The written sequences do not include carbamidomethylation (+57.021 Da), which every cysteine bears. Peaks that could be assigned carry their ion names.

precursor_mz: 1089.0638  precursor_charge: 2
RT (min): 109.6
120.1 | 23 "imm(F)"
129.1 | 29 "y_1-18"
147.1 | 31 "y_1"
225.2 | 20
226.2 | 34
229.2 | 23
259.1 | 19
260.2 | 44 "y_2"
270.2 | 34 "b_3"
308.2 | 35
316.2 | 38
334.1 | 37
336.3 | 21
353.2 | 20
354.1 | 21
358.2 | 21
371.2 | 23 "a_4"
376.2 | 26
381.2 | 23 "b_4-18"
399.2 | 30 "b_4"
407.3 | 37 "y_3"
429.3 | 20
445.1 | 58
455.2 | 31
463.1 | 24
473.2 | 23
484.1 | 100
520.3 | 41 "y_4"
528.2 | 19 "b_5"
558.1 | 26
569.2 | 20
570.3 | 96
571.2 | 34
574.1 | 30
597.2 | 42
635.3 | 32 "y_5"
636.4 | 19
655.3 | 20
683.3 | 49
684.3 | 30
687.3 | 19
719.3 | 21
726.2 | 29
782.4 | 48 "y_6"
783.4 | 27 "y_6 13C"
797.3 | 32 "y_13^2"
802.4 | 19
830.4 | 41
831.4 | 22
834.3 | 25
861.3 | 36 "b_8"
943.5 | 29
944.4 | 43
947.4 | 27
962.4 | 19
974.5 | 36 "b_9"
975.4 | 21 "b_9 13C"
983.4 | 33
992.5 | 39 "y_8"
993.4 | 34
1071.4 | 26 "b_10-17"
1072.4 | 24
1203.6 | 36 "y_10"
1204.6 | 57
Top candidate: LGVEEGM[+15.9949]ELNPPIFDLFLK
Estimated probability: 99%
Mods: oxidation on M7
Molecular formula: C101H157N21O30S
Mass error: +0.2 ppm
Intensity explained: 33%
Backbone bonds with an ion: 13 of 18
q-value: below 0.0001
Order not fixed by the main ion series: L1-V3, M7-E8, N10-P11, P12-I13

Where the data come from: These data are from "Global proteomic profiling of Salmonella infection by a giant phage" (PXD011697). The sample is from Salmonella phage SPN3US. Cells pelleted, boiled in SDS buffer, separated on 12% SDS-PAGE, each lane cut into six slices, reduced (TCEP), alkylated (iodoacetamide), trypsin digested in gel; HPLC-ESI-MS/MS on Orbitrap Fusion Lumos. The sample: material: cells; medium: M9CA medium with glucose. Protease used: trypsin. Data were collected on Orbitrap Fusion Lumos. Fragment m/z values are accurate only to about 0.5.